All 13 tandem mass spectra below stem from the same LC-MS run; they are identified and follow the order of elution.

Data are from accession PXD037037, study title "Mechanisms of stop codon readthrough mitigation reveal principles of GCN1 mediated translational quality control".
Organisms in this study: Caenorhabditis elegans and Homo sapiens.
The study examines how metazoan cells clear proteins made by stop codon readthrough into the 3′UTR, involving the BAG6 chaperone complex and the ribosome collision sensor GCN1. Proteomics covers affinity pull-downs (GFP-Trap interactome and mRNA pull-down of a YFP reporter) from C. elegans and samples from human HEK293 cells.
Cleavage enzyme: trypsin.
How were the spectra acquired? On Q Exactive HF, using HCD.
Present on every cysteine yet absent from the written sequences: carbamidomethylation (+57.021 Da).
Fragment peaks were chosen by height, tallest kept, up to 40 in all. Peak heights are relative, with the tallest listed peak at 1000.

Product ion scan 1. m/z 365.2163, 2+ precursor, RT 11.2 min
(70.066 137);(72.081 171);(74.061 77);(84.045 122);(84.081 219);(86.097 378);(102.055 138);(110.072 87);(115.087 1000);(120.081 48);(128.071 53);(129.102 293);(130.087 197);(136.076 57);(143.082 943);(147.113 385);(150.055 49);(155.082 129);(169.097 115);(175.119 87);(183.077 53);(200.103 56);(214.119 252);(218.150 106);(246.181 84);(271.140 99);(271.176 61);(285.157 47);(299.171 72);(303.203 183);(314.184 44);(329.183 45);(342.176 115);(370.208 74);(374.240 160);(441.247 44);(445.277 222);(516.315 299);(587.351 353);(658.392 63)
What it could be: {"AAAAAAGVK": "secure"}
PTMs: none; Calculated monoisotopic mass: 728.4181 Da; Share of listed intensity explained: 72%; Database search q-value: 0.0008; Species: Caenorhabditis elegans
Peak identities:
72.08  immonium V
84.08  immonium K-NH3
115.09  a2
129.10  y1-H2O
130.09  y1-NH3
143.08  b2
147.11  y1
200.10  AAG internal
214.12  b3
246.18  y2
271.14  AAAG internal
285.16  b4
299.17  AAGV internal
303.20  y3
374.24  y4
445.28  y5
516.32  y6
587.35  y7
658.39  y8

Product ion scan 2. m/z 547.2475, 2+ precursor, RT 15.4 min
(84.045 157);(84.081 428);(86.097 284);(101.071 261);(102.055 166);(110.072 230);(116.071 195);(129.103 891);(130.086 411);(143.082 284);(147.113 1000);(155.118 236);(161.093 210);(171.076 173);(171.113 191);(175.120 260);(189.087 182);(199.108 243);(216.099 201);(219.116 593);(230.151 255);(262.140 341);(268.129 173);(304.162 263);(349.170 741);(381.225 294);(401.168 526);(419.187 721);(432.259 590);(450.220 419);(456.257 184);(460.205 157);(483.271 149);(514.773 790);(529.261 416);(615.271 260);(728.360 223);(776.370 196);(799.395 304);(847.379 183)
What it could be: {"M(ox)VADAAEQDK": "probable"}
PTMs: oxidation on M1; Calculated monoisotopic mass: 1092.4757 Da; Share of listed intensity explained: 32%; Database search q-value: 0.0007; Species: Caenorhabditis elegans
Peak identities:
84.05  immonium E-H2O
84.08  immonium K-NH3
101.07  immonium Q
102.06  immonium E
129.10  y1-H2O
130.09  y1-NH3
147.11  y1
219.12  a2
262.14  y2
847.38  y8

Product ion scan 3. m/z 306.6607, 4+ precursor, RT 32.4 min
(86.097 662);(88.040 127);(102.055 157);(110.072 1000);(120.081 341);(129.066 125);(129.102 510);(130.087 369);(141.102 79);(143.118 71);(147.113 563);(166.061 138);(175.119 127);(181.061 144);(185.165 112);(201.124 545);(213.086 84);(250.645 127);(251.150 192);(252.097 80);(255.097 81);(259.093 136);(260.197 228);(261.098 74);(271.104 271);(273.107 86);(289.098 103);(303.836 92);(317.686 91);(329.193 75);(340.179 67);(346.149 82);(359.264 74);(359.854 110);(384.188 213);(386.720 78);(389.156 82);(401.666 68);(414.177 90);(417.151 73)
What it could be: {"ENAHFEHVIK": "secure"}
PTMs: none; Calculated monoisotopic mass: 1222.6095 Da; Share of listed intensity explained: 54%; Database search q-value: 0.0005; Species: Caenorhabditis elegans
Peak identities:
86.10  immonium L/I
102.06  a1
110.07  immonium H
120.08  immonium F
129.10  y1-H2O
130.09  y1-NH3
147.11  y1
260.20  y2
303.84  y7 3+
359.26  y3
386.72  y6 2+
414.18  HFE internal

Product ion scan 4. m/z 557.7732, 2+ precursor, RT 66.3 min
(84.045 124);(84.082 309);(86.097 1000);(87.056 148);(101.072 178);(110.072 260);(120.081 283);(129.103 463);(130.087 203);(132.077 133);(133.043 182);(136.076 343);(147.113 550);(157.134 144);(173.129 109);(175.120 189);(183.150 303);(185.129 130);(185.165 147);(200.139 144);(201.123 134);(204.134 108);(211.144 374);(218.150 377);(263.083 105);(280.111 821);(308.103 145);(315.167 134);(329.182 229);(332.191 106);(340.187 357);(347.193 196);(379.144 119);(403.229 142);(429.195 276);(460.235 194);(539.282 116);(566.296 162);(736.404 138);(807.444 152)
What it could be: {"CFAGIYAQGK": "secure"}
PTMs: only the fixed ones; Calculated monoisotopic mass: 1113.5277 Da; Share of listed intensity explained: 62%; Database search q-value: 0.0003
Peak identities:
84.05  immonium Q-NH3
84.08  immonium K-NH3
86.10  immonium L/I
101.07  immonium Q
120.08  immonium F
129.10  y1-H2O
130.09  y1-NH3
133.04  a1
136.08  immonium Y
147.11  y1
204.13  y2
280.11  a2
308.10  b2
315.17  y3-NH3
332.19  y3
340.19  y6 2+
379.14  b3
403.23  y4
566.30  y5
736.40  y7
807.44  y8

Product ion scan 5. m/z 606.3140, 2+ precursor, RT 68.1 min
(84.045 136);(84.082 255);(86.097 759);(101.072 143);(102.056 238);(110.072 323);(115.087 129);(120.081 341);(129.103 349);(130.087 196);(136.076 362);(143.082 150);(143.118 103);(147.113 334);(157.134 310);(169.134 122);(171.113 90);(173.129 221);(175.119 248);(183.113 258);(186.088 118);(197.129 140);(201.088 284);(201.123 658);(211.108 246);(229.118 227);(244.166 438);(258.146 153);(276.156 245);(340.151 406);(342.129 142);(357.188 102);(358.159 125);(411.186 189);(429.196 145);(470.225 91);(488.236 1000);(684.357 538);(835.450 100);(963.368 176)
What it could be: {"EVEAVPVPDEK": "secure"}
PTMs: none; Calculated monoisotopic mass: 1210.6081 Da; Share of listed intensity explained: 61%; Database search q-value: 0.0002; Species: Caenorhabditis elegans
Peak identities:
84.05  immonium E-H2O
84.08  immonium K-NH3
102.06  a1
129.10  y1-H2O
130.09  y1-NH3
143.12  AV-CO internal
147.11  y1
169.13  VP-CO internal
171.11  AV internal
197.13  VP internal
201.09  EA internal
201.12  a2
211.11  b2-H2O
229.12  b2
258.15  y2-H2O
276.16  y2
340.15  b3-H2O
342.13  PDE internal
358.16  b3
411.19  b4-H2O
429.20  b4
470.23  y4-H2O
488.24  y4
684.36  y6

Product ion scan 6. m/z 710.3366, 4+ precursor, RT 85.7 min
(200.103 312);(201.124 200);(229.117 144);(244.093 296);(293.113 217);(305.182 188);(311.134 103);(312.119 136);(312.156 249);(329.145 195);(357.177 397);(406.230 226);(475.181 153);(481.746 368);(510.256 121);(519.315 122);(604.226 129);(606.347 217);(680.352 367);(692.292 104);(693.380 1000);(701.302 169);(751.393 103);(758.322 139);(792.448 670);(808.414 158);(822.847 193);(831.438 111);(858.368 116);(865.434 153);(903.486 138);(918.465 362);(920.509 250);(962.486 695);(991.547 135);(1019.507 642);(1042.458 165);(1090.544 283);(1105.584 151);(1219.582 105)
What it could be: {"QAEYEAADARDQANEANAQVSSLTSAK": "probable"}
PTMs: none; Calculated monoisotopic mass: 2837.3064 Da; Share of listed intensity explained: 56%; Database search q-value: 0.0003; Species: Caenorhabditis elegans
Peak identities:
200.10  b2
201.12  y2-NH3
244.09  DQ internal
293.11  EY internal
305.18  y3
311.13  b3-H2O
312.12  b3-NH3
329.15  b3
406.23  y4
475.18  b4-NH3
519.32  y5
604.23  b5-NH3
606.35  y6
692.29  b6
693.38  y7
701.30  b13-H2O 2+
758.32  b14-H2O 2+
792.45  y8
822.85  b15-H2O 2+
858.37  b16-H2O 2+
903.49  y9-NH3
920.51  y9
991.55  y10
1105.58  y11

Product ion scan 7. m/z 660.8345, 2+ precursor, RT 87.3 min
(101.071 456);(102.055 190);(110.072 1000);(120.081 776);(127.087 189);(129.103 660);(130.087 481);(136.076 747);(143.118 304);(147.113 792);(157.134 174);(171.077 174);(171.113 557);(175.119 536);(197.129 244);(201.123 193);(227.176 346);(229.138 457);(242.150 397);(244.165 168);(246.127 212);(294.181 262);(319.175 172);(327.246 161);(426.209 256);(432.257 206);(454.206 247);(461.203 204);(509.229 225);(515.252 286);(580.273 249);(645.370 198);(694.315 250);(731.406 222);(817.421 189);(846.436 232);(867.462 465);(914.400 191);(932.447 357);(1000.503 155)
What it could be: {"STQHPSFELFK": "probable"}
PTMs: none; Calculated monoisotopic mass: 1319.6510 Da; Share of listed intensity explained: 45%; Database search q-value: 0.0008; Species: Caenorhabditis elegans
Peak identities:
101.07  immonium Q
102.06  immonium E
110.07  immonium H
120.08  immonium F
129.10  y1-H2O
130.09  y1-NH3
147.11  y1
171.08  b2-H2O
294.18  y2
426.21  a4
454.21  b4
461.20  PSFE internal
867.46  y7
914.40  b8

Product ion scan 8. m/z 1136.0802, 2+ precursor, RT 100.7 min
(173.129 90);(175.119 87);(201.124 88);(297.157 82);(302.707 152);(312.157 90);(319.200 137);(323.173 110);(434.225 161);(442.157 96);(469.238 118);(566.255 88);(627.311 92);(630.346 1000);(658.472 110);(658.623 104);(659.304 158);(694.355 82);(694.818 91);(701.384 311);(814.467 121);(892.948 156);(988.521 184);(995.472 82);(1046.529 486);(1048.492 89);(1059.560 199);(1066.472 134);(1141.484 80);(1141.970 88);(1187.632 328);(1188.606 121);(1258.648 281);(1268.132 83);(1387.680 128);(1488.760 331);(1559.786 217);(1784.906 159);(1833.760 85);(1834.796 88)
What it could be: {"SLQTGPGAATEAGAASSLAPVDATK": "secure"}
PTMs: none; Calculated monoisotopic mass: 2270.1390 Da; Share of listed intensity explained: 65%; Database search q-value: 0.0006; Species: Caenorhabditis elegans
Peak identities:
173.13  a2
201.12  b2
297.16  PGAA internal
312.16  b3-NH3
319.20  y3
434.23  y4
469.24  b5-H2O
630.35  y6
694.36  y15 2+
701.38  y7
814.47  y8
892.95  y20 2+
988.52  y10
995.47  b11-H2O
1059.56  y11
1187.63  y13
1258.65  y14
1387.68  y15
1488.76  y16
1559.79  y17
1784.91  y20

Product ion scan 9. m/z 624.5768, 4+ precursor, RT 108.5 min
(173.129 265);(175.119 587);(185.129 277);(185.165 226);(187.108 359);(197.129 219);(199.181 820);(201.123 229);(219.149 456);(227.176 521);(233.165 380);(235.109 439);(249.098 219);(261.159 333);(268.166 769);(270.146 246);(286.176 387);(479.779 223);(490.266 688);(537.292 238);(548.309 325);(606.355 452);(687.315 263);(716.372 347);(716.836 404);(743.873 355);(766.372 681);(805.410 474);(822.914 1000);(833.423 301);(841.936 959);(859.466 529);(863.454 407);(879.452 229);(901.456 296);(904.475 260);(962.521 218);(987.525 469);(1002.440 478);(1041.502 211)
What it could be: {"SSLFLQHPVFNTHQSEQQLVR": "probable"}
PTMs: none; Calculated monoisotopic mass: 2494.2717 Da; Share of listed intensity explained: 25%; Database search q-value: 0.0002; Species: Caenorhabditis elegans
Peak identities:
175.12  y1
270.15  b3-H2O
548.31  b5
743.87  y12 2+
833.42  y14-NH3 2+
841.94  y14 2+
859.47  y7
901.46  y15-H2O 2+
987.53  y8

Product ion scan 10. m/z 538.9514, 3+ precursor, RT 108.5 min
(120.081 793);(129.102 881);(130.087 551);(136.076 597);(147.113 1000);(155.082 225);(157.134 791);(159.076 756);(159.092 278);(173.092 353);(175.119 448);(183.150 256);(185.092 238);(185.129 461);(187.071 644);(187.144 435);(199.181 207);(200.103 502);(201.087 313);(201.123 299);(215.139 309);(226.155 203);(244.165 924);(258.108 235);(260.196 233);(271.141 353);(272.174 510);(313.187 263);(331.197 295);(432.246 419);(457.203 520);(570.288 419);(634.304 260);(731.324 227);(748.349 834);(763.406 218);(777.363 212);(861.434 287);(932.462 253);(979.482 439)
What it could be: {"DAAQALIAINSDTSPK": "secure"}
PTMs: none; Calculated monoisotopic mass: 1613.8261 Da; Share of listed intensity explained: 65%; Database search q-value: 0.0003; Species: Caenorhabditis elegans
Peak identities:
129.10  y1-H2O
130.09  y1-NH3
147.11  y1
157.13  AL-CO internal
159.08  a2
185.09  SP internal
185.13  AL internal
187.07  b2
200.10  AQ internal
226.16  y2-H2O
244.17  y2
258.11  b3
271.14  AAQ internal
313.19  y3-H2O
331.20  y3
432.25  y4
457.20  b5
570.29  b6
634.30  y6
731.32  y7-NH3
748.35  y7
861.43  y8
932.46  y9

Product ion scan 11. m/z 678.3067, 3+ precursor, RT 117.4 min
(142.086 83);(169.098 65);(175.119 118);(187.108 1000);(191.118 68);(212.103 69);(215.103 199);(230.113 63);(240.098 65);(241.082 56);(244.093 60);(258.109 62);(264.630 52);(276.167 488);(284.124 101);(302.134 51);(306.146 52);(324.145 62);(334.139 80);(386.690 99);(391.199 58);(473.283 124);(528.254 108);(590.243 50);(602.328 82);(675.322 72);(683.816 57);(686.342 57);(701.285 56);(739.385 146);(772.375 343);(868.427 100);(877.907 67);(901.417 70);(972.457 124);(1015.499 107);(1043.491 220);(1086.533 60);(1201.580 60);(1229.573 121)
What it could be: {"DVSAFM(ox)HWAAEPFHDTR": "secure"}
PTMs: oxidation on M6; Calculated monoisotopic mass: 2031.8897 Da; Share of listed intensity explained: 67%; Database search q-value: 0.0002; Species: Caenorhabditis elegans
Peak identities:
175.12  y1
187.11  a2
215.10  b2
264.63  y4 2+
276.17  y2
284.12  b3-H2O
302.13  b3
306.15  SAF internal
324.15  HW internal
386.69  y6 2+
528.25  y4
675.32  y5
683.82  y11 2+
772.38  y6
901.42  y7
972.46  y8
1043.49  y9
1229.57  y10

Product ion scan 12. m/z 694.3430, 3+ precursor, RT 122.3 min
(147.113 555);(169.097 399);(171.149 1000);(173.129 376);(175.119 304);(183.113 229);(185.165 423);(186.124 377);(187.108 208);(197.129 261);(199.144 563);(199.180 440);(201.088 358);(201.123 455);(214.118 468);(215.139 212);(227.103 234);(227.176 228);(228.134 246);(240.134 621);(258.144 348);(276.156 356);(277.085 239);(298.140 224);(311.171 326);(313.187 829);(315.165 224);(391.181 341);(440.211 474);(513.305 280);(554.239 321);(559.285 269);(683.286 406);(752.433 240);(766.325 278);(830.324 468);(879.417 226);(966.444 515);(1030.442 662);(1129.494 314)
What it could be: {"VVNVTPAAAEVSLM(ox)EYDEK": "secure"}
PTMs: oxidation on M14; Calculated monoisotopic mass: 2080.0034 Da; Share of listed intensity explained: 80%; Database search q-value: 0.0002; Species: Caenorhabditis elegans
Peak identities:
147.11  y1
169.10  PA internal
171.15  a2
173.13  VT-CO internal
183.11  VT-H2O internal
186.12  VN-CO internal
187.11  VS internal
199.14  b2
201.09  AE internal
201.12  VT internal
214.12  VN internal
240.13  PAA internal
258.14  y2-H2O
276.16  y2
277.09  M(ox)E internal
311.17  PAAA internal
313.19  b3
315.17  NVT internal
391.18  y3
440.21  PAAAE internal
513.31  b5
554.24  y4
683.29  y5
752.43  b8
766.33  y6-CH4SO
830.32  y6
966.44  y8-CH4SO
1030.44  y8
1129.49  y9

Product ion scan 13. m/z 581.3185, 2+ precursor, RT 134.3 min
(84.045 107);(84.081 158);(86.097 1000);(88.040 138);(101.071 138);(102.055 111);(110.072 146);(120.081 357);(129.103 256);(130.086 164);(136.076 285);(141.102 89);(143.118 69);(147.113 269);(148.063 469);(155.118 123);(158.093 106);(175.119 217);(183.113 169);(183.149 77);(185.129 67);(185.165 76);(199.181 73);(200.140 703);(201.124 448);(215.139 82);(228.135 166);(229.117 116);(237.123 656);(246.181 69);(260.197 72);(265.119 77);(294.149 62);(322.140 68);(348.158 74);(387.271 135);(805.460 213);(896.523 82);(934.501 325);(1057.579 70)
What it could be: {"NIEGFVDVLR": "probable"}
PTMs: none; Calculated monoisotopic mass: 1160.6190 Da; Share of listed intensity explained: 44%; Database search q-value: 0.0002; Species: Caenorhabditis elegans
Peak identities:
84.05  immonium E-H2O
86.10  immonium L/I
88.04  immonium D
102.06  immonium E
120.08  immonium F
158.09  y1-NH3
175.12  y1
200.14  a2
228.14  b2
387.27  y3
805.46  y7
934.50  y8